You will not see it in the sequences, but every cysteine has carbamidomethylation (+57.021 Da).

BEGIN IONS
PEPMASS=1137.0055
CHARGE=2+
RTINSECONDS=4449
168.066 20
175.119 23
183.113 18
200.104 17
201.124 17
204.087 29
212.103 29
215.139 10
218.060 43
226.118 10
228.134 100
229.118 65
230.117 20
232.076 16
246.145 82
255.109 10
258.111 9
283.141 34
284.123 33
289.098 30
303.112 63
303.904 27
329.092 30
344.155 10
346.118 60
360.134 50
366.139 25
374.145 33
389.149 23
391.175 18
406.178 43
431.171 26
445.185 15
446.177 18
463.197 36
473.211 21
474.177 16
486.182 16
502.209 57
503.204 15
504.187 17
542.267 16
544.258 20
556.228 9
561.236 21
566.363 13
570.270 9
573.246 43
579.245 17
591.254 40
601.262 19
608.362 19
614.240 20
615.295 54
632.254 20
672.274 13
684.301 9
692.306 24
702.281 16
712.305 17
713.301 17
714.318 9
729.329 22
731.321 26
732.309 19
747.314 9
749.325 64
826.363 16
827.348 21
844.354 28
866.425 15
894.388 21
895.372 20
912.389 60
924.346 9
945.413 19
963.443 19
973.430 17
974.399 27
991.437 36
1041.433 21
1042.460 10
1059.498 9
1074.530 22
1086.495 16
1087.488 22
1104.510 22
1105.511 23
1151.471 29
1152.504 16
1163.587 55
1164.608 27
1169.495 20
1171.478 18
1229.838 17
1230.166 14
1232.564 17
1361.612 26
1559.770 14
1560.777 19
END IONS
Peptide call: AACAQLNDFLQEYGTQGCQV
Posterior probability: 0.99
Mods: only the fixed ones
Molecular formula: C95H145N27O34S2
Theoretical neutral mass: 2271.9889 Da
Mass error: +3.3 ppm
Intensity explained: 60%
Bond coverage: 16 of 19
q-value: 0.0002
Order not shown by the fragments: A1-C3, Q19-V20
Peak labels: 246.15: y2 | 406.18: y3 | 463.20: y4 | 591.25: y5 | 692.31: y6 | 749.33: y7 | 912.39: y8 | 1041.43: y9 | 1169.50: y10 | 303.11: b3 | 374.15: b4 | 502.21: b5 | 615.30: b6 | 729.33: b7 | 844.35: b8 | 991.44: b9 | 1104.51: b10 | 1232.56: b11 | 1361.61: b12 | 228.13: y2-H2O | 229.12: y2-NH3 | 389.15: y3-NH3 | 445.19: y4-H2O | 446.18: y4-NH3 | 731.32: y7-H2O | 732.31: y7-NH3 | 894.39: y8-H2O | 895.37: y8-NH3 | 1151.47: y10-H2O | 712.31: b7-NH3 | 826.36: b8-H2O | 827.35: b8-NH3 | 973.43: b9-H2O | 974.40: b9-NH3 | 1086.50: b10-H2O | 1087.49: b10-NH3 | 200.10: internal AQ | 218.06: internal GC | 232.08: internal AC | 258.11: internal QE | 289.10: internal CQ | 344.16: internal GTQG | 346.12: internal QGC | 360.13: internal CAQ | 431.17: internal ACAQ | 474.18: internal QGCQ | 1105.51: b10 M+1

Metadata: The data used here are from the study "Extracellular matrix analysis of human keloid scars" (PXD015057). Organism: Homo sapiens. Experimental condition: material: dermis (de-epithelialized skin); extract: 0.5 M sodium chloride (loosely bound ECM fraction). Proteins were cut into peptides with trypsin. Acquisition was done on Q Exactive.